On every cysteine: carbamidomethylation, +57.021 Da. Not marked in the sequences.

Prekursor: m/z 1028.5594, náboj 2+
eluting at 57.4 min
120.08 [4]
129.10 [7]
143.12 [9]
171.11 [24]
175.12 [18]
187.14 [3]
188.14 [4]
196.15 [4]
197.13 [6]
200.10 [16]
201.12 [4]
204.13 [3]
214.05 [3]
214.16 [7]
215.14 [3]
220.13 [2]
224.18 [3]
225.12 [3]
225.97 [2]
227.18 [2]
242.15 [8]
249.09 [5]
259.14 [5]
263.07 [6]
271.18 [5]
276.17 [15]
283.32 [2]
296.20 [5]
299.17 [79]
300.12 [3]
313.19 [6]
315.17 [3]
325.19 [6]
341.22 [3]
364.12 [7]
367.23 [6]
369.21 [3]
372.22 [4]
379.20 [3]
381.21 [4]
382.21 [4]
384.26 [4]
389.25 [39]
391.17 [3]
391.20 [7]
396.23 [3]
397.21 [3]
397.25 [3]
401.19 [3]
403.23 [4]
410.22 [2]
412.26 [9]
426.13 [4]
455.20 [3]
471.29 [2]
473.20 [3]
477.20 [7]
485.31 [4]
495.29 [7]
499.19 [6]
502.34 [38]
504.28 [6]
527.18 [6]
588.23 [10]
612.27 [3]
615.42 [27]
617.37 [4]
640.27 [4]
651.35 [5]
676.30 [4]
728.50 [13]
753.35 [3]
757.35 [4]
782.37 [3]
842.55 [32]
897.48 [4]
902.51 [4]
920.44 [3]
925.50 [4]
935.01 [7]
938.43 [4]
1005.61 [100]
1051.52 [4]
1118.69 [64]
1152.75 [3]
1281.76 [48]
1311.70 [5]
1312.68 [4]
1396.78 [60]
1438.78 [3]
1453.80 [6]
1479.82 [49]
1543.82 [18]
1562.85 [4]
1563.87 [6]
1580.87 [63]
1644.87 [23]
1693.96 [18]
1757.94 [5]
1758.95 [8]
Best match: VAQLTM[+15.9949]DYIYNIIILTR (near certain)
PTMs: oxidation on M6 | Molecular formula: C94H154N22O27S | Monoisotopic mass: 2055.1074 Da | Precursor error: -1.6 ppm | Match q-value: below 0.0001
Peak assignments: {"y1 +R": 175.12, "y2 +T": 276.17, "y3 +L": 389.25, "y4 +I": 502.34, "y5 +I": 615.42, "y6 +I": 728.50, "y7 +N": 842.55, "y8 +Y": 1005.61, "y9 +I": 1118.69, "y10 +Y": 1281.76, "y11 +D": 1396.78, "y12 +M[+15.9949]": 1543.82, "y13 +T": 1644.87, "y14 +L": 1757.94, "b2 +VA": 171.11, "b3 +Q": 299.17, "b4 +L": 412.26, "b8": 938.43, "b9 +I": 1051.52, "y2-NH3": 259.14, "y3-NH3": 372.22, "y4-NH3": 485.31, "y12-CH4SO": 1479.82, "y13-CH4SO": 1580.87, "y14-CH4SO": 1693.96, "b5-H2O": 495.29, "a2": 143.12, "a3": 271.18, "a4": 384.26, "int(LT-CO)": 187.14, "int(LT-H2O)": 197.13, "int(AQ)": 200.10, "int(QL-CO)": 214.16, "int(LT)": 215.14, "int(II)": 227.18, "int(QL)": 242.15, "int(TM[+15.9949])": 249.09, "int(M[+15.9949]D)": 263.07, "int(AQL)": 313.19, "int(NII)": 341.22, "int(TM[+15.9949]D)": 364.12, "int(IYN)": 391.20, "int(M[+15.9949]DY)": 426.13, "int(LTM[+15.9949]D)": 477.20, "int(IYNI)": 504.28, "int(TM[+15.9949]DY)": 527.18, "y14 isotope": 1758.95}

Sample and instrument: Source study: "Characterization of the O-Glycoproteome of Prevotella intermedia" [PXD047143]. Taxon: Prevotella intermedia ATCC 25611 = DSM 20706. Digested with trypsin. Source instrument: Orbitrap Fusion Lumos.